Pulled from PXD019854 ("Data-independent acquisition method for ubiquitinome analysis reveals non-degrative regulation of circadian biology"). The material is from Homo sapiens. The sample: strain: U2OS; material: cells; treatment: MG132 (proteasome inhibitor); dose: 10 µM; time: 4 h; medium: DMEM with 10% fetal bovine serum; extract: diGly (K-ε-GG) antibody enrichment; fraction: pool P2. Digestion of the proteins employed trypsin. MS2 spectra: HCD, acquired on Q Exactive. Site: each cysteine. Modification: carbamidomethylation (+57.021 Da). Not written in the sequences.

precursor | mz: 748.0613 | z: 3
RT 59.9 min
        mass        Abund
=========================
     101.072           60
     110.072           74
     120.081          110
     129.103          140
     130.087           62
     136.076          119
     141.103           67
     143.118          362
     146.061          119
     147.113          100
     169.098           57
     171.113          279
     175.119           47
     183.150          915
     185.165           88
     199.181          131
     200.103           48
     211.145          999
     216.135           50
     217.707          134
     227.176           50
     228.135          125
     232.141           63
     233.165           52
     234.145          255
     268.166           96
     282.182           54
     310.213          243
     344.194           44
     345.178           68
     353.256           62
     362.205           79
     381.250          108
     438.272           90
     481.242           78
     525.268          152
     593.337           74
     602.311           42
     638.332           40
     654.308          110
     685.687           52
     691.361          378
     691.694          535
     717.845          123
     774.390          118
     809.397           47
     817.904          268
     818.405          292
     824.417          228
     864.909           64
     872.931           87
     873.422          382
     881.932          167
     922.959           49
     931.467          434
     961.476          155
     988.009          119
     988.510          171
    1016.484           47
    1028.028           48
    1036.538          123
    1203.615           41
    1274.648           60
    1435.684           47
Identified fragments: 101.07 imm(Q) | 110.07 imm(H) | 129.10 y1-H2O | 130.09 y1-NH3 | 136.08 imm(Y) | 141.10 int AP-CO | 143.12 a2 | 147.11 y1 | 169.10 int AP | 171.11 b2 | 183.15 int PL-CO | 211.15 int PL | 216.14 y2-H2O | 228.14 int VQ | 234.15 y2 | 268.17 b3 | 282.18 int APL | 310.21 int PLV | 344.19 y3-H2O | 345.18 y3-NH3 | 353.26 a4 | 362.21 y3 | 381.25 b4 | 438.27 int PLVQ | 481.24 y8 2+ | 525.27 y4 | 602.31 y9 2+ | 654.31 y5 | 691.36 y17 3+ | 691.69 y17 3+ isotope | 717.85 y11 2+ | 774.39 y12 2+ | 809.40 y13-NH3 2+ | 817.90 y13 2+ | 818.41 y13 2+ isotope | 824.42 y7 | 872.93 y14-H2O 2+ | 873.42 y14-NH3 2+ | 881.93 y14 2+ | 922.96 y15-NH3 2+ | 931.47 y15 2+ | 961.48 y8 | 988.01 y16 2+ | 988.51 y16 2+ isotope | 1028.03 y17-NH3 2+ | 1036.54 y17 2+ | 1203.62 y9 | 1274.65 y10
Ranked matches:
#1 VAPLVQSLCAK(+114.04)HGIEYQSK (prob. 0.99)
Modifications: a diglycine remnant of ubiquitin on K11
Chemical formula: C98H160N28O30S
Calculated mass: 2241.1576 Da
Error: +2.0 ppm
Cleavages seen: 16 of 18
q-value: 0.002
Taxon: Homo sapiens
Neutral mass: 2241.162 Da